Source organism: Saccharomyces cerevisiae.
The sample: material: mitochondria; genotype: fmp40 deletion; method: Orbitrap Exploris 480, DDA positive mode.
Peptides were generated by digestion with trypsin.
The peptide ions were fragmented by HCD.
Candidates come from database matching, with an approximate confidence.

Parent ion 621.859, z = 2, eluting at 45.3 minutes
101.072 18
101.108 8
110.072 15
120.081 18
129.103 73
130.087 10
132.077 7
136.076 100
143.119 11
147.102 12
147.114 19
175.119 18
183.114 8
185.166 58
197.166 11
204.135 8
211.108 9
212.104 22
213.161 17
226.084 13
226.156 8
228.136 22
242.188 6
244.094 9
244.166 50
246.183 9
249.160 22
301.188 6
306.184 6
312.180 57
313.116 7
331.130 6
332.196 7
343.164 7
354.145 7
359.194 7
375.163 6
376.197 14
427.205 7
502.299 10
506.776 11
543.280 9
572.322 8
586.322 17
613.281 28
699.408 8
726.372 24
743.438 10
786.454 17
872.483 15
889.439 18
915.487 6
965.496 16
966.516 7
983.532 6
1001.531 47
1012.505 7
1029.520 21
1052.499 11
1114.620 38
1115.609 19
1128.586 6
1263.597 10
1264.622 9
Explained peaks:
y4: 502.299
y6 +QL: 743.438
y7 +E: 872.483
y8 +E: 1001.531
y9 +L: 1114.620
b2 +KL: 242.188
b8++: 506.776
y2-H2O: 213.161
y8-H2O: 983.532
a1: 101.108
Imm-Q: 101.072
Best match: KLEEQLRDLV
Match confidence: fairly confident, 90%
Chemical formula: C54H95N15O18 | Bonds covered: 6 of 9 | Source protein: Maintenance of telomere capping protein 3, mitochondrial (MTC3, P53077) | Species: Saccharomyces cerevisiae